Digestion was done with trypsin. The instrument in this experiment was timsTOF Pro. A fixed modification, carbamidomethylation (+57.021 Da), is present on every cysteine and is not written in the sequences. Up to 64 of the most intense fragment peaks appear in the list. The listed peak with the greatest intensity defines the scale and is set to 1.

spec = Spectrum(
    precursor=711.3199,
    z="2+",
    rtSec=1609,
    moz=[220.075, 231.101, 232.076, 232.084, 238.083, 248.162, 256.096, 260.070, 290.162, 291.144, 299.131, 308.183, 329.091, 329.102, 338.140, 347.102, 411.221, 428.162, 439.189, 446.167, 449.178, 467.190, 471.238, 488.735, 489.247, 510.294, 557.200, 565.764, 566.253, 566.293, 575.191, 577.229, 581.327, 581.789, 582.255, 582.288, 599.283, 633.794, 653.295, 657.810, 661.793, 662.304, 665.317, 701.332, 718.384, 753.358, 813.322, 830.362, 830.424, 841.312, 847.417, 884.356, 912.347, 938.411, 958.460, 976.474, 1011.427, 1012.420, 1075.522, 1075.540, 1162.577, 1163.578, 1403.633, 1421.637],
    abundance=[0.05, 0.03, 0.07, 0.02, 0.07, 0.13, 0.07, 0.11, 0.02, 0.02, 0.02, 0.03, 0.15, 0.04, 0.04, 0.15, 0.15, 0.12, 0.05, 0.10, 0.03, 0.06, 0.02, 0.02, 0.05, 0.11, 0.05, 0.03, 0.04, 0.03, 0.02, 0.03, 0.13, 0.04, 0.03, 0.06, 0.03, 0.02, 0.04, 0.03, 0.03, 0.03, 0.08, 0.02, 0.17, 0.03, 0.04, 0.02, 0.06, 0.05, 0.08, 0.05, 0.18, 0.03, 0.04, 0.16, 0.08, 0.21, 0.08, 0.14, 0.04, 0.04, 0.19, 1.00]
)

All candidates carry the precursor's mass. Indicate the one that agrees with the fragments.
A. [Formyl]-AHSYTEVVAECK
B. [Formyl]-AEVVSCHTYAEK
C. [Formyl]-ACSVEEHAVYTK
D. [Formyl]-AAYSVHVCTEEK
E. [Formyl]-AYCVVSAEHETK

C = [Formyl]-ACSVEEHAVYTK. Matched b and y ion counts: 1 for A, 1 for B, 18 for C, 1 for D and 2 for E.

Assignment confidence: very likely
Peak annotations: 248.162 = y2 +TK, 411.221 = y3 +Y, 510.294 = y4 +V, 581.327 = y5 +A, 718.384 = y6 +H, 847.417 = y7 +E, 976.474 = y8 +E, 488.735 = y8++, 1075.540 = y9 +V, 1162.577 = y10 +S, 581.789 = y10++, 661.793 = y11++ +C, 260.070 = b2 +[Formyl]-AC, 347.102 = b3 +S, 446.167 = b4 +V, 841.312 = b7 +EEH, 912.347 = b8 +A, 1011.427 = b9 +V, 958.460 = y8-H2O, 653.295 = y11-NH3++, 329.091 = b3-H2O, 428.162 = b4-H2O, 557.200 = b5-H2O, 232.076 = a2, 813.322 = a7, 884.356 = a8, 1421.637 = parent, 467.190 = internal-EEHA, 582.288 = y10++ isotope, 1163.578 = y10 isotope